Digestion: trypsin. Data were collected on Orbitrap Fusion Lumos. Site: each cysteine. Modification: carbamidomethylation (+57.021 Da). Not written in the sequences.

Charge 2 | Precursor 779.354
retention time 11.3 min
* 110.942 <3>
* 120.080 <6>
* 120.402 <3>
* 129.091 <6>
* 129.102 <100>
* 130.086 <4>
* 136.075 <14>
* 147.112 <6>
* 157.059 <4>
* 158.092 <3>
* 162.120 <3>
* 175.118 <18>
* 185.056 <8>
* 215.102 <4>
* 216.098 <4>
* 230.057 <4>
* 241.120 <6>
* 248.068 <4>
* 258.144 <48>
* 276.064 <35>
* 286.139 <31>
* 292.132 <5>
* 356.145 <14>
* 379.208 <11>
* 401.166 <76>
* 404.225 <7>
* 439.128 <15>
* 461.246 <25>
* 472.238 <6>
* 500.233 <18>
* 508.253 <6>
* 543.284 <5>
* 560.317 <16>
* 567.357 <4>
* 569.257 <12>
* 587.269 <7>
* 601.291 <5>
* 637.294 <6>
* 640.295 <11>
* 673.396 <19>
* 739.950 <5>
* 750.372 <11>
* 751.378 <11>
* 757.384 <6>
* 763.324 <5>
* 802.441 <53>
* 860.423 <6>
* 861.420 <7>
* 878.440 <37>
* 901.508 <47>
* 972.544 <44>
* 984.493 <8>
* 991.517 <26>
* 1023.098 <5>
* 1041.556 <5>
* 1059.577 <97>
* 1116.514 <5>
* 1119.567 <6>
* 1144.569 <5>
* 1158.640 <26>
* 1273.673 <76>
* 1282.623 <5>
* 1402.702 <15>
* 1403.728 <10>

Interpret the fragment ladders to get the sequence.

The precursor at m/z 779.354 with charge 2+ has a neutral mass of 1556.693 Da.

y series, reading in from the C-terminus, initial value water plus a proton (19.018):
y1 175.118: +156.100 = R
y3 379.208: +204.090 = a gap consistent with F + G
y4 508.253: +129.045 = E
y5 637.294: +129.041 = E
y6 750.372: +113.078 = L/I
y7 878.440: +128.068 = Q
y8 991.517: +113.077 = L/I
y9 1119.567: +128.050 = Q
y10 1282.623: +163.056 = Y
Spacing between the final y ion and MH+: 275.08 = a gap consistent with M(+15.99) + Q

b series, N-terminal residue first, counted from a proton (1.007):
b2 276.064: +275.057 = a gap consistent with C(+57.02) + D
b3 439.128: +163.064 = Y

Together the steps give [gap 275.057]YQLQLEE[gap 204.090]R, with each open stretch written as its mass. Mass does not tell L from I, so L stands for either.

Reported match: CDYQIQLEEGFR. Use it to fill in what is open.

275.057: C(+57.02)D, 275.058 by calculation
204.090: GF, 204.090 by calculation
The whole peptide comes to 1556.693 Da, against 1556.693 measured.

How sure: firm, 99%
Assignments: 120.080 imm F, 136.075 imm Y, 158.092 y1-NH3, 175.118 y1, 248.068 a2, 276.064 b2, 379.208 y3, 439.128 b3, 508.253 y4, 637.294 y5, 750.372 y6, 860.423 y7-H2O, 861.420 y7-NH3, 878.440 y7, 991.517 y8, 1119.567 y9, 1282.623 y10